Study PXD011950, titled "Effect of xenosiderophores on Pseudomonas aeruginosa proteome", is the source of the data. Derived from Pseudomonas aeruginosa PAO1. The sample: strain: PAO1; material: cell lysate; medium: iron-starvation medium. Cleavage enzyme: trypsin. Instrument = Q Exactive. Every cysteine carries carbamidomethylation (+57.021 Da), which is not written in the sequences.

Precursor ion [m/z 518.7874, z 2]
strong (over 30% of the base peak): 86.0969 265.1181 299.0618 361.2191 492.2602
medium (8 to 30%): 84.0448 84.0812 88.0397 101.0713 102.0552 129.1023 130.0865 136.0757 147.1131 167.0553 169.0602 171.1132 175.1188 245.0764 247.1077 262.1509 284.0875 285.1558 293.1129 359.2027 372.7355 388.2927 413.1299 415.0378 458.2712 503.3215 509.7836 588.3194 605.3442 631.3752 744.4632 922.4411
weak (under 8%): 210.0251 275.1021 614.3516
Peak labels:
ion	m/z
y(1)	147.1131
y(3)	388.2927
y(4)	503.3215
y(5)	631.3752
y(6)	744.4632
y(6)++	372.7355
b(2)	293.1129
y(1)-H2O	129.1023
y(1)-NH3	130.0865
y(5)-NH3	614.3516
b(2)-H2O	275.1021
a(1)	102.0552
a(2)	265.1181
prec-H2O++	509.7836
imm. E-H2O	84.0448
imm. K-NH3	84.0812
imm. L/I	86.0969
imm. D	88.0397
imm. Q	101.0713
imm. Y	136.0757
ID: EYLQDKLK
How sure: 99%
Alternatives: -
Mass error: +0.2 ppm; Intensity explained: 52%; Cleavages seen: 5 of 7; Taxon: Pseudomonas aeruginosa; Neutral mass: 1035.560 Da